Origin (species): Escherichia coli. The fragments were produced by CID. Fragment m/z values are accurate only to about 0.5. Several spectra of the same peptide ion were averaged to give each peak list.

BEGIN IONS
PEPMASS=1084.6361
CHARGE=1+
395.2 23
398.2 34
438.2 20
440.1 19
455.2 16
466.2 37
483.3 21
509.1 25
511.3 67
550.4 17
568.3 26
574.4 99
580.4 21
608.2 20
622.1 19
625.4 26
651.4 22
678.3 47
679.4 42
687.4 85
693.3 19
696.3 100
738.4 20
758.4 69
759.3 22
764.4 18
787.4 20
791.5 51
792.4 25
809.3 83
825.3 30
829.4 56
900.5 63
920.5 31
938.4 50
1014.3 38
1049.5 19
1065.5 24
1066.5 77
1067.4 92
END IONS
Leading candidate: ALAAALGQIEK (99%)
Mods: none; Molecular formula: C48H85N13O15; Share of listed intensity explained: 59%; Bond coverage: 8 of 10
Identified fragments: 398.2: b5, 483.3: a6, 511.3: b6, 550.4: b7-H2O, 568.3: b7, 574.4: y5, 678.3: b8-H2O, 687.4: y6, 696.3: b8, 758.4: y7, 759.3: y7 M+1, 791.5: b9-H2O, 792.4: b9-H2O M+1, 829.4: y8, 900.5: y9, 920.5: b10-H2O, 938.4: b10, 1066.5: prec-H2O